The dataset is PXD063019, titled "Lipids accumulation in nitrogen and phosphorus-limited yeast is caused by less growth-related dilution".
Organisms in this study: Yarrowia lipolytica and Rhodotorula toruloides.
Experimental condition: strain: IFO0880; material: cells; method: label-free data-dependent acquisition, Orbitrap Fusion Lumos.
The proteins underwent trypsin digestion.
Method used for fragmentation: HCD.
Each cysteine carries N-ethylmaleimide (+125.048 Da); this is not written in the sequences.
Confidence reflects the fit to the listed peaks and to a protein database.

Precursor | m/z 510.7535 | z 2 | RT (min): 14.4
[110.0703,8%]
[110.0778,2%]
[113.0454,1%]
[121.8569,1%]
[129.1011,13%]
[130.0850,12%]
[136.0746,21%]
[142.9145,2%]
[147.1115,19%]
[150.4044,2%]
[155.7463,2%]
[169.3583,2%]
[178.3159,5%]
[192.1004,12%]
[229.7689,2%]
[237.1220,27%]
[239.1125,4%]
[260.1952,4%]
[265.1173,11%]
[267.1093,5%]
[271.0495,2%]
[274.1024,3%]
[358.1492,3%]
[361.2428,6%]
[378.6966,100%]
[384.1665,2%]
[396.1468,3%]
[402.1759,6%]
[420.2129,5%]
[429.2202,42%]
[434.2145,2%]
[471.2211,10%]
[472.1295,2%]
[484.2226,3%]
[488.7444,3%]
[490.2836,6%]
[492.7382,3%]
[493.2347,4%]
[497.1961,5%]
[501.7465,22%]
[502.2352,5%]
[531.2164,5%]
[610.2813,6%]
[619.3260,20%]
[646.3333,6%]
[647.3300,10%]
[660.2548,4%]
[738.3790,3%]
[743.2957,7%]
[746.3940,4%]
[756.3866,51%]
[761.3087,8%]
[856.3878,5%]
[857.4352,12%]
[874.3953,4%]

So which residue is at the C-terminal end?
K (lysine).

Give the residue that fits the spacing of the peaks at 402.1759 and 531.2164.
The spacing of 129.0405 matches glutamate (E), whose residue mass is 129.0426.

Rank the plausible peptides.
YTHEETLK 99%

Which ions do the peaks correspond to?
110.0703 immonium H, 129.1011 y1-H2O, 130.0850 y1-NH3, 136.0746 immonium Y, 147.1115 y1, 237.1220 a2, 239.1125 int. TH, 260.1952 y2, 265.1173 b2, 267.1093 int. HE, 361.2428 y3, 378.6966 y6(2+), 384.1665 b3-H2O, 396.1468 int. HEE, 402.1759 b3, 420.2129 y7-H2O(2+), 429.2202 y7(2+), 490.2836 y4, 497.1961 int. THEE, 501.7465 prec-H2O(2+), 502.2352 prec-NH3(2+), 531.2164 b4, 619.3260 y5, 660.2548 b5, 738.3790 y6-H2O, 743.2957 b6-H2O, 756.3866 y6, 761.3087 b6, 856.3878 b7-H2O, 857.4352 y7, 874.3953 b7

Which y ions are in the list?
y1, y2, y3, y4, y5, y6 and y7.

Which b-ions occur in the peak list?
b2, b3, b4, b5, b6 and b7.

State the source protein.
Eukaryotic translation initiation factor 3 subunit E (FGENESH: predicted gene_5.312, A0A0K3CI66, Rhodotorula toruloides), residues 829 to 836 (shared; other genes: 1).

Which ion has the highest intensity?
The ion y6(2+) accounts for m/z 378.6966: the last 6 residues (HEETLK), charge 2+.